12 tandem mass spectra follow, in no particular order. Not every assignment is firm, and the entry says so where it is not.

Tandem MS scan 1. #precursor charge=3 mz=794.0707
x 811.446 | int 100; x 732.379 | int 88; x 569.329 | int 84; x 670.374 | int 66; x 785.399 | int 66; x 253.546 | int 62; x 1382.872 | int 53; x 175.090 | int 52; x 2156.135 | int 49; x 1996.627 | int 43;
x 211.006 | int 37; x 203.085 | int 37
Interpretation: AMLDPLGILEADLNEDTPPDLK
Assignment confidence: 0.60
Competing matches: none in contention
Identified fragments:
b8: 811.446
y5: 569.329
y6: 670.374
y7: 785.399
a2: 175.090
b2: 203.085

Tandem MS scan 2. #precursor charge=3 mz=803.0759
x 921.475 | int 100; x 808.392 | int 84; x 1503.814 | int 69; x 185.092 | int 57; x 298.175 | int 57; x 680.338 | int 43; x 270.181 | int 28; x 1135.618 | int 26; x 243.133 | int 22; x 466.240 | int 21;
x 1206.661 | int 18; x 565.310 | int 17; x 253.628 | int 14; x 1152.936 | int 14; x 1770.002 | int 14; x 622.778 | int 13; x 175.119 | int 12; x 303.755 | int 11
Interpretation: [+42.0106]-AALGQEEYPSLATLLQDVYQR
Assignment confidence: 0.99
Competing matches: none in contention
Taxon: Nematostella vectensis
Identified fragments:
y7: 921.475
y6: 808.392
y13: 1503.814
b2: 185.092
b3: 298.175
y5: 680.338
a3: 270.181
y9: 1135.618
y3: 466.240
y10: 1206.661
y4: 565.310
y1: 175.119

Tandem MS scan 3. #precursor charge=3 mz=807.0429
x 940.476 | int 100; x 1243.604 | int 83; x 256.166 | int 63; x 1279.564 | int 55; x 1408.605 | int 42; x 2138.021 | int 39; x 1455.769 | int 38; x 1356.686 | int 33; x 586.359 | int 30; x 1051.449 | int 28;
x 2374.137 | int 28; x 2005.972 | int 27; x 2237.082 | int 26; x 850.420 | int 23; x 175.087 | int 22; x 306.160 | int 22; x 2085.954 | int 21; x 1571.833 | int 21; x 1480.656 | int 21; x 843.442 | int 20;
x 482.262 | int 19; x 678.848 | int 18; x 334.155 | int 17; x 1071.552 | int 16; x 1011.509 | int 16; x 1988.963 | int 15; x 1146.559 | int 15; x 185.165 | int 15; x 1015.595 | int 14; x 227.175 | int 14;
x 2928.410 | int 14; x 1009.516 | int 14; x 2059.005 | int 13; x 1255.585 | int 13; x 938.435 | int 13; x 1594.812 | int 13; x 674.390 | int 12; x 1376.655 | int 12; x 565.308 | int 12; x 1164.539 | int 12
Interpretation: FWAHEHWGLDEAPDFVTFSK
Assignment confidence: 0.90
Competing matches: none in contention
Taxon: Nematostella vectensis
Identified fragments:
y8: 940.476
b10: 1279.564
b11: 1408.605
b8: 1051.449
a2: 306.160
y18: 2085.954
y4: 482.262
b2: 334.155
y9: 1011.509
y11: 1255.585
b9: 1164.539

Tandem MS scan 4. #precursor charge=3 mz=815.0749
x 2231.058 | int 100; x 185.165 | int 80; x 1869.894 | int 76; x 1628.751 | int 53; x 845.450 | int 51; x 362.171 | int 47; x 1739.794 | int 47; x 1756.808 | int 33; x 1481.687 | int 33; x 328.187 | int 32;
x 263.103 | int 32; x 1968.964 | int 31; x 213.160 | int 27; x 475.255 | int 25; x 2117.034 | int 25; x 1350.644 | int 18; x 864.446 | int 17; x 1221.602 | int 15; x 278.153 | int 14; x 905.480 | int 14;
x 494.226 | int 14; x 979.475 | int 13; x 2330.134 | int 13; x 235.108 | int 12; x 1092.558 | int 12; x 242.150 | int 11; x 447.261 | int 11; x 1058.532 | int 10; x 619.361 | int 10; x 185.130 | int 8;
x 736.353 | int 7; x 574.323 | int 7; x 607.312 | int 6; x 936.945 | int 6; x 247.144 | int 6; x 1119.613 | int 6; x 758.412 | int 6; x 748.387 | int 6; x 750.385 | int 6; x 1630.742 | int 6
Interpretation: LVDFVIQFMEEIDKEISEMK
Assignment confidence: 0.99
Competing matches: none in contention
Taxon: Nematostella vectensis
Identified fragments:
y18: 2231.058
a2: 185.165
y15: 1869.894
y13: 1628.751
VDF internal: 362.171
y14-NH3: 1739.794
y14: 1756.808
y12: 1481.687
b3: 328.187
DF internal: 263.103
y16: 1968.964
b2: 213.160
b4: 475.255
y11: 1350.644
y7: 864.446
y10: 1221.602
y2: 278.153
y4: 494.226
y8: 979.475
y19: 2330.134
DF-CO internal: 235.108
y9: 1092.558
IQ internal: 242.150
a4: 447.261
y6: 736.353
b5: 574.323
y5: 607.312
FV internal: 247.144

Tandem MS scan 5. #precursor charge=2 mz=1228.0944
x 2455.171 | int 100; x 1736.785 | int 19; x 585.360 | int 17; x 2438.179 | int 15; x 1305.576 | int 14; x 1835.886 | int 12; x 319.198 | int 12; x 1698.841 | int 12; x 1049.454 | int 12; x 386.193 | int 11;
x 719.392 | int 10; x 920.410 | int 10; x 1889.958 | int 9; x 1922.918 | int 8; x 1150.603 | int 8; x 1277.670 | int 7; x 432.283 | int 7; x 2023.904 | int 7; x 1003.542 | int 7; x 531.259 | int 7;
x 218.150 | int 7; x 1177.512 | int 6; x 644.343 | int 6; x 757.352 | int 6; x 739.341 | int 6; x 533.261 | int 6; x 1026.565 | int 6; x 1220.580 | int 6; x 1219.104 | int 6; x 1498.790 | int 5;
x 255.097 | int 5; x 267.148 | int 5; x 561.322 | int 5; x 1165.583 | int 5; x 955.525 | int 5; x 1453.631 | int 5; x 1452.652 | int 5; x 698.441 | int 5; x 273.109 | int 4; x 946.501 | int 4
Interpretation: [+42.0106]-TELFSHYEQQFGNLSAEITAK
Assignment confidence: 0.99
Competing matches: none in contention
Taxon: Nematostella vectensis
Identified fragments:
p: 2455.171
b14: 1736.785
b10: 1305.576
y16: 1835.886
y3: 319.198
y15: 1698.841
b8: 1049.454
b3: 386.193
y7: 719.392
b7: 920.410
y17: 1922.918
y11: 1150.603
y4: 432.283
b17: 2023.904
y10: 1003.542
y2: 218.150
b9: 1177.512
b6: 757.352
b6-H2O: 739.341
b4: 533.261
p-H2O 2+: 1219.104
b2-H2O: 255.097
y5: 561.322
b11: 1452.652
b2: 273.109

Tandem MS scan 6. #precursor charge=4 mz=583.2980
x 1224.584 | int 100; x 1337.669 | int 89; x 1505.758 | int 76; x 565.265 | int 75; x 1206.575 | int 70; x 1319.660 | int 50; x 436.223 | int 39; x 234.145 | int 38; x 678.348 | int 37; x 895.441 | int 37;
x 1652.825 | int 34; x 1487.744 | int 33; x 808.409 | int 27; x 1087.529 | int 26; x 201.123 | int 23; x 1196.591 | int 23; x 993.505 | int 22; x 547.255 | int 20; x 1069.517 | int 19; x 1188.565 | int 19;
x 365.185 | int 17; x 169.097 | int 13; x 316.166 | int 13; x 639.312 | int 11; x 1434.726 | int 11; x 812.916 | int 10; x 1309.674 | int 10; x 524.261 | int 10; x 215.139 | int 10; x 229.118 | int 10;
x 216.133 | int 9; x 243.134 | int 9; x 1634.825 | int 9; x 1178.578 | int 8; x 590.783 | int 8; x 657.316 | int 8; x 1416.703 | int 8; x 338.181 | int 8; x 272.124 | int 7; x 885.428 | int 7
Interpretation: TIKFTFEWSTSQPVLESSSR
Assignment confidence: 0.90
Competing matches: none in contention
Taxon: Nematostella vectensis
Identified fragments:
b10-NH3: 1224.584
y5: 565.265
y4: 436.223
y6: 678.348
b14: 1652.825
y5-H2O: 547.255
b19-H2O 2+: 1069.517
y12 2+: 639.312
b2: 215.139
b14-H2O: 1634.825

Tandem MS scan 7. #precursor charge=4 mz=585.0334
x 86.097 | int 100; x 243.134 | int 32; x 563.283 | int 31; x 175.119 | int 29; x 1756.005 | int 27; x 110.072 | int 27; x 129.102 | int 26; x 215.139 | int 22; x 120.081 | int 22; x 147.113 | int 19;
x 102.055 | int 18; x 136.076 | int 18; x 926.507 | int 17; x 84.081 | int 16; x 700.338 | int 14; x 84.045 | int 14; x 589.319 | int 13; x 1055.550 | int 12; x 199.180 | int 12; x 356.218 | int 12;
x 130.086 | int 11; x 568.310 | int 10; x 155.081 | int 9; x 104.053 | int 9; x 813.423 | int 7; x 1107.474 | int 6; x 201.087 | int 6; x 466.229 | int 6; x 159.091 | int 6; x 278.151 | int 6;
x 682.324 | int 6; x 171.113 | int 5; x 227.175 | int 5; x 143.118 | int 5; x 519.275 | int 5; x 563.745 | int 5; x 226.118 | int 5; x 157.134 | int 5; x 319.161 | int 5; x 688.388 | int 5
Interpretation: QSHMTGVHFPPTEEAVAELEK
Assignment confidence: 0.60
Competing matches: none in contention
Identified fragments:
imm(L/I): 86.097
imm(H): 110.072
y1-H2O: 129.102
imm(F): 120.081
y1: 147.113
imm(E): 102.055
imm(K-NH3): 84.081
imm(E-H2O): 84.045
y5: 589.319
y1-NH3: 130.086
imm(M): 104.053
y6: 688.388

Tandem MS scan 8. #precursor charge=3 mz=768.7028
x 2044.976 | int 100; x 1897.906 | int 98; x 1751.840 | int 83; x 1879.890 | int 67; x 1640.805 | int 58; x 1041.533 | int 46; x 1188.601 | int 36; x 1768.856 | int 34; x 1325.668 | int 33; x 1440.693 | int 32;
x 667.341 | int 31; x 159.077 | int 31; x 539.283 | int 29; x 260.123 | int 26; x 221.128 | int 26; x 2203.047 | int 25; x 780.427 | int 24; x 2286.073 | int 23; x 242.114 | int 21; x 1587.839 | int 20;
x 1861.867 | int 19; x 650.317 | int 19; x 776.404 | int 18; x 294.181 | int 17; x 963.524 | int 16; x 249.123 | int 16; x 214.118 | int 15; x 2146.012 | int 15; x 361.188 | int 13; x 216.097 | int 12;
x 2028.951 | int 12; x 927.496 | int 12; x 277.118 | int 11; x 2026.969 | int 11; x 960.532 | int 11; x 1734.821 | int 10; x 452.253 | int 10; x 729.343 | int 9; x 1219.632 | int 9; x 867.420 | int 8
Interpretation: TGTFEQTVDHFNFIQSGTFK
Assignment confidence: 0.99
Competing matches: none in contention
Identified fragments:
y17: 2044.976
y16: 1897.906
y15-NH3: 1751.840
y16-H2O: 1879.890
y14: 1640.805
y9: 1041.533
y10: 1188.601
y15: 1768.856
y11: 1325.668
y12: 1440.693
y6: 667.341
b2: 159.077
y5: 539.283
b3: 260.123
TF-CO internal: 221.128
y19: 2203.047
y7: 780.427
b3-H2O: 242.114
y6-NH3: 650.317
y2: 294.181
TF internal: 249.123
y18: 2146.012
QS internal: 216.097
y8: 927.496
FE internal: 277.118
y17-H2O: 2026.969
y4: 452.253

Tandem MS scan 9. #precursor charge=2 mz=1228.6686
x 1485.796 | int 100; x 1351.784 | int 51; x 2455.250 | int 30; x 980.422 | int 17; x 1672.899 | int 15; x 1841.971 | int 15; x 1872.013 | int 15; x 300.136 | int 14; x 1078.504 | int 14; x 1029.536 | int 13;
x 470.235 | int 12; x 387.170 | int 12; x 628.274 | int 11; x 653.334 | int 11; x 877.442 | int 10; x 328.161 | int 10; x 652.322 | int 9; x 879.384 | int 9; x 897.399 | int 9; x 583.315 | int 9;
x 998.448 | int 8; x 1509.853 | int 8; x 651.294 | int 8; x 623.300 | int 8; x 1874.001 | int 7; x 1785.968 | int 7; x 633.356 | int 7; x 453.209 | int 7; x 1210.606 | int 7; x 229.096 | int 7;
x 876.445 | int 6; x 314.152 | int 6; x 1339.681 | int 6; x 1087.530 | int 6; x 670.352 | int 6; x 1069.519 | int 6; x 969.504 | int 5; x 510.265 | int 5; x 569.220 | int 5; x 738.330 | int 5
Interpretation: MSILGLGSSTGTPPEGITAEVLVVK
Assignment confidence: 0.60
Competing matches: none in contention
Identified fragments:
y13: 1351.784
y19: 1841.971
y15: 1509.853
b3-H2O: 314.152
b12-H2O: 1087.530

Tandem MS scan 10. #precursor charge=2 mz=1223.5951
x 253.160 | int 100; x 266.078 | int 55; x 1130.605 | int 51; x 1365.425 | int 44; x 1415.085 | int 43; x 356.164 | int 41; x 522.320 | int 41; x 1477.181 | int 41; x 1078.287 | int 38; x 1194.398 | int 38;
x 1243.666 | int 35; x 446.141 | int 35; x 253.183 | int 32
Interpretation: [-17.0265]-QLMENPYAC[+57.0215]LLFFWQPLHR
Assignment confidence: 0.60
Competing matches: none in contention
Identified fragments:
y8: 1130.605
b3: 356.164
y4: 522.320
y9: 1243.666

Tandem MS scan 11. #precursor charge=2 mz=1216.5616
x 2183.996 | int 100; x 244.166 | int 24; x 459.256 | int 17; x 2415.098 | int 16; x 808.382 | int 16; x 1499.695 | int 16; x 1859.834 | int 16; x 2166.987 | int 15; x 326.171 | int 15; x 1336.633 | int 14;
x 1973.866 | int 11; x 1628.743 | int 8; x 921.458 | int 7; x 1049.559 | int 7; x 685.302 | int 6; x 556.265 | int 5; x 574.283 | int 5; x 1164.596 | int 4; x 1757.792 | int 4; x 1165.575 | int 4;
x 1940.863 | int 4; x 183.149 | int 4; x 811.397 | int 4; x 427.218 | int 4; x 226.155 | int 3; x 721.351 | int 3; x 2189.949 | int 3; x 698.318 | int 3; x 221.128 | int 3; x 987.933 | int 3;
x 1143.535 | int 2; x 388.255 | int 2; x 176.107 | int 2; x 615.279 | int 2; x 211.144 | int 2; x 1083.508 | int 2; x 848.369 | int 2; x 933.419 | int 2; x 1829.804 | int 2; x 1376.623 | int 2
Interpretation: FTPLDTEEYGDDKISFDSQPK
Assignment confidence: 0.99
Competing matches: none in contention
Taxon: Nematostella vectensis
Identified fragments:
y19: 2183.996
y2: 244.166
b4: 459.256
y7: 808.382
y13: 1499.695
y19-NH3: 2166.987
PLD internal: 326.171
y12: 1336.633
b17: 1973.866
y14: 1628.743
y8: 921.458
y9: 1049.559
PLDTEE internal: 685.302
y5-H2O: 556.265
b5: 574.283
y10: 1164.596
y15: 1757.792
PL-CO internal: 183.149
TPLD internal: 427.218
y2-H2O: 226.155
y6: 721.351
a2: 221.128
PL internal: 211.144
y19-H2O 2+: 1083.508
b8: 933.419

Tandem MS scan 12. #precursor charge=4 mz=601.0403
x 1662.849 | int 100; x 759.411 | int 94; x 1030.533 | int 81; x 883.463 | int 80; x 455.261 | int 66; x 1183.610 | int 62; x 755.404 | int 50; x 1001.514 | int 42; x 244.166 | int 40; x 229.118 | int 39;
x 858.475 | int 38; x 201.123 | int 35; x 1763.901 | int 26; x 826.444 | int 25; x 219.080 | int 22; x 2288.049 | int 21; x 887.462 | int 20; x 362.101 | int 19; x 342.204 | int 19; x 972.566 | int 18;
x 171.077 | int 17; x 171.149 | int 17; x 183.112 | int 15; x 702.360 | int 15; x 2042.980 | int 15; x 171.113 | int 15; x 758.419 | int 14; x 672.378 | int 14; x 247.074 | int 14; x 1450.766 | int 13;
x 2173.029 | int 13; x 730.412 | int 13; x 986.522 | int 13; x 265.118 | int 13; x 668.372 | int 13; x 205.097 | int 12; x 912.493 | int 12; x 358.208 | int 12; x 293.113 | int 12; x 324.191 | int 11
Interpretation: IDMDYTPDKQYTW[+15.9949]KIENPK
Assignment confidence: 0.60
Competing matches: IDM[+15.9949]DYTPDKQYTWKIENPK (confidence 0.25)
Taxon: Nematostella vectensis
Identified fragments (first sequence):
y13: 1662.849
y2: 244.166
b2: 229.118
a2: 201.123
y14: 1763.901
y18: 2288.049
DMD internal: 362.101
y11: 1450.766
y17: 2173.029
y7-H2O: 912.493
y3: 358.208

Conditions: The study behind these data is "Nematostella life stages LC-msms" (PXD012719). The sample originates from Nematostella vectensis. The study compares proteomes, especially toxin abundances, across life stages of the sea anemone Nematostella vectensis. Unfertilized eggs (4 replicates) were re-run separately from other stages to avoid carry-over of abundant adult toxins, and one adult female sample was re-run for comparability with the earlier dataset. Eggs dejellied with cysteine; lysis in 8 M urea/ammonium bicarbonate, DTT/iodoacetamide, trypsin digestion, C18 StageTip desalting; nanoUHPLC 180-min gradient on 50 cm PepMap C18, Q Exactive Plus, data-dependent top-15 HCD. Digested with trypsin. The peak lists were processed by MaxQuant, which moves fragments of known charge to their 1+ m/z.